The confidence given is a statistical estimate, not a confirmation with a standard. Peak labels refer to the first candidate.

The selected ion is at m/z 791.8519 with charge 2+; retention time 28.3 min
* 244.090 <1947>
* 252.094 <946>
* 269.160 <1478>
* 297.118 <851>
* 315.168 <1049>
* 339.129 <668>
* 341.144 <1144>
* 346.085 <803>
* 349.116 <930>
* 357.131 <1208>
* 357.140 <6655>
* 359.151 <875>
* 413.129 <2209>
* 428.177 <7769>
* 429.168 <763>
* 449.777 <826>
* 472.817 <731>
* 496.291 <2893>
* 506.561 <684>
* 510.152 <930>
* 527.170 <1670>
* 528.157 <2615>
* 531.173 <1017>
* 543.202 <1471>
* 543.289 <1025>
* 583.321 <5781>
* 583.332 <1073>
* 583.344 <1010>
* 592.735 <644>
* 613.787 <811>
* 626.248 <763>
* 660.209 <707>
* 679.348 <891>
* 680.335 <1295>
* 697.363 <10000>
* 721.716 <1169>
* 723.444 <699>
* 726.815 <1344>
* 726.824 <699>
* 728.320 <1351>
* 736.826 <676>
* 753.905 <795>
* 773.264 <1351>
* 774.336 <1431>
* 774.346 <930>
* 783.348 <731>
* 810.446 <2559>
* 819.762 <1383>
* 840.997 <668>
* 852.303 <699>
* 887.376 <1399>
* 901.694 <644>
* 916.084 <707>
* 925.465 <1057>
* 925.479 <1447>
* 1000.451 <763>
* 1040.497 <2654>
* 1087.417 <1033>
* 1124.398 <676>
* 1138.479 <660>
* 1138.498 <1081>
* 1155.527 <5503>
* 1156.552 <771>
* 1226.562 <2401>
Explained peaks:
| m/z | ion |
|---|---|
| 269.160 | y2 |
| 496.291 | y4 |
| 583.321 | y5 |
| 697.363 | y6 |
| 810.446 | y7 |
| 925.479 | y8 |
| 1040.497 | y9 |
| 1155.527 | y10 |
| 1226.562 | y11 |
| 613.787 | y11++ |
| 357.140 | b3 |
| 428.177 | b4 |
| 543.202 | b5 |
| 773.264 | b7 |
| 1087.417 | b10 |
| 679.348 | y6-H2O |
| 680.335 | y6-NH3 |
| 1138.498 | y10-NH3 |
| 726.815 | y13-NH3++ |
| 339.129 | b3-H2O |
| 783.348 | parent-NH3++ |
| 244.090 | internal EN |
| 315.168 | internal LNS |
| 346.085 | internal DDD |
Sequences that fit:
  [+42.0106]-AENADDDLNSNLLH | 99%
Modifications: acetylation on the N-terminus | Chemical formula: C64H99N19O28 | Theoretical neutral mass: 1581.6907 Da | Matched intensity: 62% | Backbone bonds with an ion: 9 of 13 | From protein: Glucose 1,6-bisphosphate synthase (Pgm2l1, Q8CAA7) | Protein positions: 2-15 | Precursor neutral mass: 1581.689 Da | Residues the ladder does not order: A1-N3, N11-L12, L13-H14

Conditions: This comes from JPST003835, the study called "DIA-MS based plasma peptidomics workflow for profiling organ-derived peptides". The biological source of the sample is Mus musculus. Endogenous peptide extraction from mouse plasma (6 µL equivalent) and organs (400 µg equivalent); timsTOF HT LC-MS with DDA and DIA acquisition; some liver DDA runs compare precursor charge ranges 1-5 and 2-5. The sample: material: cerebellum; extract: endogenous peptide extract. Which protease was used? None; the peptides were measured undigested. Acquisition instrument: timsTOF HT.